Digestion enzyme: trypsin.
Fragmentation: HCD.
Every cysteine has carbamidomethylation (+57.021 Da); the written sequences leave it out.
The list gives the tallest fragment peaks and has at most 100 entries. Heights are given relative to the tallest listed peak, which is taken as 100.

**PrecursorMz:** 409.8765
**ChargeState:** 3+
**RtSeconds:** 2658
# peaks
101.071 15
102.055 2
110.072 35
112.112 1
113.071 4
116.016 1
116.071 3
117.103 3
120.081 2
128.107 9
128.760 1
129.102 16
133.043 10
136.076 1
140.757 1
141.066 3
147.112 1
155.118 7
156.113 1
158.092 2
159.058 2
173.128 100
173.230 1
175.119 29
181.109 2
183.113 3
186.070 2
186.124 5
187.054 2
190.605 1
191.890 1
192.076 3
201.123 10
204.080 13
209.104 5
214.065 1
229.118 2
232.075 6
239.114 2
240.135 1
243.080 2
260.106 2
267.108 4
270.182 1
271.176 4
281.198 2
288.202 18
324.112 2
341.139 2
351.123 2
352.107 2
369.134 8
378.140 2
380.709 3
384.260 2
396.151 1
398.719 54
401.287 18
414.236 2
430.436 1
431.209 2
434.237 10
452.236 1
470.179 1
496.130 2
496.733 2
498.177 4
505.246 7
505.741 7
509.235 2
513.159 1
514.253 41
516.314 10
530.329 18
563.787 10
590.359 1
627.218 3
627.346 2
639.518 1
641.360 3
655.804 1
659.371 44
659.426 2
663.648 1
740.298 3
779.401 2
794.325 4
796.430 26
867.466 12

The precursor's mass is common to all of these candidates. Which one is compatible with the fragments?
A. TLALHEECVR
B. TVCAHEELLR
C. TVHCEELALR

B

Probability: 99%
Fragment assignments: 102.06 [imm E]; 110.07 [imm H]; 133.04 [imm C(cam)]; 158.09 [y1-NH3]; 173.13 [a2]; 175.12 [y1]; 181.11 [int. AH-CO]; 183.11 [b2-H2O]; 201.12 [b2]; 204.08 [int. CA-CO]; 209.10 [int. AH]; 232.08 [int. CA]; 239.11 [int. HE-CO]; 260.11 [int. VC]; 267.11 [int. HE]; 271.18 [y2-NH3]; 288.20 [y2]; 369.13 [int. CAH]; 378.14 [int. HEE-H2O]; 384.26 [y3-NH3]; 396.15 [int. HEE]; 398.72 [y6^2+]; 401.29 [y3]; 434.24 [y7^2+]; 498.18 [int. CAHE]; 505.25 [y8-H2O^2+]; 505.74 [y8-NH3^2+]; 509.24 [int. HEEL]; 514.25 [y8^2+]; 530.33 [y4]; 563.79 [y9^2+]; 641.36 [y5-H2O]; 659.37 [y5]; 779.40 [y6-NH3]; 796.43 [y6]; 867.47 [y7]